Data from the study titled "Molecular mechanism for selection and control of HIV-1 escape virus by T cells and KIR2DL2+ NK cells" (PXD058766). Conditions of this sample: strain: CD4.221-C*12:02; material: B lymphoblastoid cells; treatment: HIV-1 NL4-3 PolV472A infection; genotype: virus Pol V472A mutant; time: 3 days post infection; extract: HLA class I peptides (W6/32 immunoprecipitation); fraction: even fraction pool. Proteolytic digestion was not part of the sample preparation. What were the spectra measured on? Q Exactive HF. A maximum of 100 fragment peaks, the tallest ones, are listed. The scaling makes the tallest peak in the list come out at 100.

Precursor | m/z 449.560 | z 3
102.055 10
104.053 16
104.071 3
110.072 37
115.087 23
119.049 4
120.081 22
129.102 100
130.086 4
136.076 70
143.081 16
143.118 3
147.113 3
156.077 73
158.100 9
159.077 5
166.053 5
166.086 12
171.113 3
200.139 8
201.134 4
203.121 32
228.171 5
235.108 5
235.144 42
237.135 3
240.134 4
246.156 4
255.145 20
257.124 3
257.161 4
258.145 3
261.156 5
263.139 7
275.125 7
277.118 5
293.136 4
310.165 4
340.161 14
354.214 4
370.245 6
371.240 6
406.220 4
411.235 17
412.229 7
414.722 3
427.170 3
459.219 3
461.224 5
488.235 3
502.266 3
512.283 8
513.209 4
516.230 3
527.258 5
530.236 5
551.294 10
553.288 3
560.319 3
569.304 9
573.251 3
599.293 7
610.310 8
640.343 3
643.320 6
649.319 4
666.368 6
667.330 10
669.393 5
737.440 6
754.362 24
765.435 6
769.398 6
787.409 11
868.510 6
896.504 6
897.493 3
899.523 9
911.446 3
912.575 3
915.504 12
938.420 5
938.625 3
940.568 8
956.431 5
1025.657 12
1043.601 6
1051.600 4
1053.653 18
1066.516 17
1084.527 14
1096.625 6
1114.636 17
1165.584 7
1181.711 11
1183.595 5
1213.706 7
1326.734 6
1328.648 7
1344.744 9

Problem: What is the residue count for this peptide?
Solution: Number of residues: 12.

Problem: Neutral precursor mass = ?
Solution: The value is 1345.658 Da, the product of (m/z − 1.00728) and 3.

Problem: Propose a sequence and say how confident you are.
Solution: YVKEEEGTGVVH
Conf.: high

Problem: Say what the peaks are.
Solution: 102.055 (imm E), 110.072 (imm H), 136.076 (imm Y), 156.077 (y1), 235.144 (a2), 237.135 (y2-H2O), 240.134 (internal TGV-H2O), 255.145 (y2), 258.145 (internal TGV), 263.139 (b2), 354.214 (y3), 411.235 (y4), 502.266 (b4-H2O), 512.283 (y5), 516.230 (internal KEEE), 551.294 (y6-H2O), 569.304 (y6), 649.319 (b5), 938.420 (y9-H2O), 956.431 (y9), 1066.516 (y10-H2O), 1084.527 (y10), 1165.584 (y11-H2O), 1183.595 (y11)

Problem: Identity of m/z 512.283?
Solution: That peak, m/z 512.283, is y5: the last 5 residues (TGVVH), charge 1+.

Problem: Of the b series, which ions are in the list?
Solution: b2 and b5.

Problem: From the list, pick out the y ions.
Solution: y1, y2, y3, y4, y5, y6, y9, y10 and y11.